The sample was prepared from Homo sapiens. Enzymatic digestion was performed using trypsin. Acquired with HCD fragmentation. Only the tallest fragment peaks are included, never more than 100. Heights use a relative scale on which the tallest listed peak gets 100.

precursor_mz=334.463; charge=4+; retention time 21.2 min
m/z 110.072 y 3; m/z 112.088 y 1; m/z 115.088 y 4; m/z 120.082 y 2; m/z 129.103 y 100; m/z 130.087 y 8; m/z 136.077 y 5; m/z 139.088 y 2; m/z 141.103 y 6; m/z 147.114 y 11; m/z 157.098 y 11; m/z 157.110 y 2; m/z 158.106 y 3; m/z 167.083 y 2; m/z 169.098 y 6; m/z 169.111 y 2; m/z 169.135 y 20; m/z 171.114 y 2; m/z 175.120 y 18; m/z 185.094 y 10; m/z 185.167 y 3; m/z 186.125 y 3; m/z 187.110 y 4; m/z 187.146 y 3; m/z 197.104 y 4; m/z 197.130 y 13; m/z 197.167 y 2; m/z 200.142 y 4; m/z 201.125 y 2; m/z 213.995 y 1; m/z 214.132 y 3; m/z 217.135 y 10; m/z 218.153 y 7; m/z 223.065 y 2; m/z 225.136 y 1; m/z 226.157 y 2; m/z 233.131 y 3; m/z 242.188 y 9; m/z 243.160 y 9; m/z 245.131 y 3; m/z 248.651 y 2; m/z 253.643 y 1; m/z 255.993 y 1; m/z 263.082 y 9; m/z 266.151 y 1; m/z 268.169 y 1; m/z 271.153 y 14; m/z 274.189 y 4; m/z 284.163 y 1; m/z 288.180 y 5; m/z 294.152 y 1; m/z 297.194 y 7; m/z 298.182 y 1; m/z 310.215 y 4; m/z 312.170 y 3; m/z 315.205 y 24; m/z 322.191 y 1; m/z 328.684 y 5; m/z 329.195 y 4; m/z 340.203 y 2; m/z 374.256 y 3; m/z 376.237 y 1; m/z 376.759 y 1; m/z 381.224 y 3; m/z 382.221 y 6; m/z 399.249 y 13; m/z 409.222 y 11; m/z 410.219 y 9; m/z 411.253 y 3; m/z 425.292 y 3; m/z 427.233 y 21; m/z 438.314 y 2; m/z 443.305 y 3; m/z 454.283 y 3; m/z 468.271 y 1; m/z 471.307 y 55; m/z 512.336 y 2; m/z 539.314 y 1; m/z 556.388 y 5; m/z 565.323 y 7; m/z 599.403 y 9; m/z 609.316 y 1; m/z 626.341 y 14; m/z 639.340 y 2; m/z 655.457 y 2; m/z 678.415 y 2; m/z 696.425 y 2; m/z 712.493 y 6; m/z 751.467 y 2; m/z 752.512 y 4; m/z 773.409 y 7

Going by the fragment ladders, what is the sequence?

Precursor m/z 334.463 at 4+ works out to 1333.823 Da neutral mass.

Here is the y series, read from the C-terminus and starting from water plus a proton (19.018):
y1 147.114: +128.096 = K
y2 218.153: +71.039 = A
y3 315.205: +97.052 = P
y4 443.305: +128.100 = K
y5 556.388: +113.083 = L/I
y6 655.457: +99.069 = V
y7 752.512: +97.055 = P
Spacing between the final y ion and MH+: 582.32 = a gap that this step does not resolve

b ions: N-terminus first, starting mass one proton (1.007):
b2 214.132: +213.125 = possibly G + R, or N + V (order not shown)
b3 271.153: +57.021 = G
b4 399.249: +128.096 = K

Joining the ladders at b 399.249 and y 752.512: 184.08 = possibly P + S (order not shown)

The steps fix {213.125}GK{184.08}PVLKPAK, where a mass stands for residues that they leave open. Each L may be isoleucine.

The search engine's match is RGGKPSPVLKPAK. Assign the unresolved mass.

213.125: RG, 213.123 by calculation
184.08: PS, 184.085 by calculation
Whole peptide: calculated 1333.819 Da, measured 1333.823.

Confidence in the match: 0.99
Fragment assignments: y1 = 147.114; y2 = 218.153; y3 = 315.205; y3++ = 158.106; y4 = 443.305; y5 = 556.388; y6 = 655.457; y7 = 752.512; y7++ = 376.759; b2 = 214.132; b3 = 271.153; b3++ = 136.077; b4 = 399.249; b5++ = 248.651; b9+++ = 298.182; y1-H2O = 129.103; y1-NH3 = 130.087; y2-H2O = 200.142; y2-NH3 = 201.125; y3-H2O = 297.194; y4-H2O = 425.292; b2-NH3 = 197.104; b4-NH3 = 382.221; b6-H2O = 565.323; b8-H2O++ = 381.224; a3 = 243.160; internal SPV-H2O = 266.151; internal SPV = 284.163; internal PVL = 310.215; internal GGKP = 340.203; internal PVLK = 438.314; imm. R-NH3 = 112.088